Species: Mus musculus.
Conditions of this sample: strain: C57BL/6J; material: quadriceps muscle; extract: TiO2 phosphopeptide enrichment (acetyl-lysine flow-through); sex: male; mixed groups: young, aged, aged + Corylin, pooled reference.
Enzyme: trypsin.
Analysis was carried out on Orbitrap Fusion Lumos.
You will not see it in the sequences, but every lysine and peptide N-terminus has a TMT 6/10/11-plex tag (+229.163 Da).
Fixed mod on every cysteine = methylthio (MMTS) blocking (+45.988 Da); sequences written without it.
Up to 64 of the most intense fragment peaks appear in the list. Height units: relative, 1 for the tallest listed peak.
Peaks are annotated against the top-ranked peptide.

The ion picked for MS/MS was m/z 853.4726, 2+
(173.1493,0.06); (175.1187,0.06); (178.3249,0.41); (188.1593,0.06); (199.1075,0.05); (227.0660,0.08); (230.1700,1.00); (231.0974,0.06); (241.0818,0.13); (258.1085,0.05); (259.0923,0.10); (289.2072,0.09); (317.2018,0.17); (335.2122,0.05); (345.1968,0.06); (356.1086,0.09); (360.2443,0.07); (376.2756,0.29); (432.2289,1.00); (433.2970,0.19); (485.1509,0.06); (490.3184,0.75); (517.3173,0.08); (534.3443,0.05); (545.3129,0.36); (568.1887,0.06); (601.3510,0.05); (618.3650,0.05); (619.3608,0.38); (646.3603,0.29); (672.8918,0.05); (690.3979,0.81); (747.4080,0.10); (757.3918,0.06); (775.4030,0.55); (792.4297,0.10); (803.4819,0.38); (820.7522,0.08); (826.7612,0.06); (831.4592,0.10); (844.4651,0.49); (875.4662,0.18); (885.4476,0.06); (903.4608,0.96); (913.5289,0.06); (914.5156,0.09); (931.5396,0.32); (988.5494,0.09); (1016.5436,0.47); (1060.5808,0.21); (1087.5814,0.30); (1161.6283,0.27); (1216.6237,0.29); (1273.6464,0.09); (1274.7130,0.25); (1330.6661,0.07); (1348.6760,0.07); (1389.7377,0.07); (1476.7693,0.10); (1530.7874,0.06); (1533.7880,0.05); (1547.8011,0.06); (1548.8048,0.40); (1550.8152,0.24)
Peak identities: 230.17 = cleaved tag, 231.10 = internal TE, 258.11 = internal EQ, 289.21 = a1+, 317.20 = b1+, 376.28 = y1+, 432.23 = b2+, 433.30 = y2+, 490.32 = y3+, 517.32 = a3+, 545.31 = b3+, 601.35 = y4-H2O+, 618.37 = a4+, 619.36 = y4+, 646.36 = b4+, 690.40 = y5+, 747.41 = a5+, 757.39 = b5-H2O+, 775.40 = b5+, 803.48 = y6+, 844.47 = parent-H2O++, 875.47 = a6+, 885.45 = b6-H2O+, 903.46 = b6+, 913.53 = y7-H2O+, 914.52 = y7-NH3+, 931.54 = y7+, 988.55 = a7+, 1016.54 = b7+, 1060.58 = y8+, 1087.58 = b8+, 1161.63 = y9+, 1216.62 = b9+, 1273.65 = b10+, 1274.71 = y10+, 1330.67 = b11+, 1389.74 = y11+
Ranked matches:
- SDLTEQIAEGGK - 99%
Chemical formula: C67[13C]8H126N16[15N]2O26; Calculated mass: 1704.9300 Da; Bond coverage: 11 of 11; Neutral mass: 1704.931 Da; Peptide ends: one end was not made by the enzyme